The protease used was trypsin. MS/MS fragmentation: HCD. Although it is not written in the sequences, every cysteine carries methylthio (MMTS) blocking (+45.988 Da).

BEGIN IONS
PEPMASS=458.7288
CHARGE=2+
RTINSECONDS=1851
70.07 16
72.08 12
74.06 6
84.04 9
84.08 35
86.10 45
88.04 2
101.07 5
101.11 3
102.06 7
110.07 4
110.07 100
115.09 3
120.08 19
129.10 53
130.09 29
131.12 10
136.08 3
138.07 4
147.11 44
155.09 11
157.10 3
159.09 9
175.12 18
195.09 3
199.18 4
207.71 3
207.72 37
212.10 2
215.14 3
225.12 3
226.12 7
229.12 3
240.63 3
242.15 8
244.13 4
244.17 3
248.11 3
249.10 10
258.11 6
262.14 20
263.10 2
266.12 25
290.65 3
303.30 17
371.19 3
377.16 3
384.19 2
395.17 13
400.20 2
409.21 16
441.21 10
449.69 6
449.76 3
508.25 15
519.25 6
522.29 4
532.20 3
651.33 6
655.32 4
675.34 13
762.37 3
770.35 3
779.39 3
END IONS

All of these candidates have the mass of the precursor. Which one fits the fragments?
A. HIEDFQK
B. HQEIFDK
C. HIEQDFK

The answer is HQEIFDK, option B. The b and y ion matches total 4 for A, 11 for B and 5 for C.

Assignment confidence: firm, 99%
Fragment matches: 110.07 [immonium H]; 129.10 [y1-H2O]; 86.10 [immonium L/I]; 147.11 [y1]; 84.08 [immonium K-NH3]; 130.09 [y1-NH3]; 266.12 [b2]; 262.14 [y2]; 120.08 [immonium F]; 409.21 [y3]; 508.25 [b4]; 395.17 [b3]; 249.10 [b2-NH3]; 84.04 [immonium E-H2O]; 102.06 [immonium E]; 258.11 [int(QE)]; 651.33 [y5]; 101.07 [immonium Q]; 244.13 [y2-H2O]; 655.32 [b5]; 522.29 [y4]; 779.39 [y6]; 101.11 [immonium K]; 377.16 [b3-H2O]; 762.37 [y6-NH3]; 371.19 [int(QEI)]; 248.11 [b2-H2O]; 770.35 [b6]; 263.10 [int(FD)]; 88.04 [immonium D]